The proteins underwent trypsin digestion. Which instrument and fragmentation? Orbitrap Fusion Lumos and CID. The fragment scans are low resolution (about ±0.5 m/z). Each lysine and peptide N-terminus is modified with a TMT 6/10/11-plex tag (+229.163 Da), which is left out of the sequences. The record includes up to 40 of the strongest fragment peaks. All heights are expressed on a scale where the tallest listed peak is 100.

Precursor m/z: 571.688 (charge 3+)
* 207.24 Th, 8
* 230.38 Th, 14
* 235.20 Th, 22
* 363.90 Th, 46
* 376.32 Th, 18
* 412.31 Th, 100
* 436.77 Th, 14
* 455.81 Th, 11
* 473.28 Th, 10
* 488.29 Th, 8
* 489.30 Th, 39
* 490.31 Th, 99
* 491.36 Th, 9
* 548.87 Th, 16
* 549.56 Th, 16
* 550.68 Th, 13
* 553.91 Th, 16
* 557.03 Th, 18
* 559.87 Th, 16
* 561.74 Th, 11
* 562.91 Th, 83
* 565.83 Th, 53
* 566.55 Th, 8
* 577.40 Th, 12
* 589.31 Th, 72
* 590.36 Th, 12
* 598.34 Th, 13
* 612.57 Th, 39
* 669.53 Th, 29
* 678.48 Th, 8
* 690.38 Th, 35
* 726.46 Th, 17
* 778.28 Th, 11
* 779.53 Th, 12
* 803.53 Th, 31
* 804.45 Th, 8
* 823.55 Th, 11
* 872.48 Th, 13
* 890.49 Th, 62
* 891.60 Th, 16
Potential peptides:
  FTVLISPHVNK [secure, 99%]
Modifications: only the fixed ones; Formula: C75[13C]8H135N17[15N]2O19; Measured neutral mass: 1712.042 Da; Order not shown by the fragments: F1-V3
Assigned peaks: 363.90 [y4^2], 376.32 [y1], 412.31 [y5^2], 436.77 [b6-18^2], 455.81 [y6^2], 473.28 [y2-17], 490.31 [y2], 491.36 [y2 isotope], 553.91 [b8-18^2], 559.87 [y8-18^2], 562.91 [b8^2], 565.83 [precursor-18^3], 577.40 [b3], 589.31 [y3], 590.36 [y3 isotope], 612.57 [b9^2], 669.53 [b10^2], 690.38 [b4], 726.46 [y4], 803.53 [b5], 804.45 [b5 isotope], 823.55 [y5], 890.49 [b6], 891.60 [b6 isotope]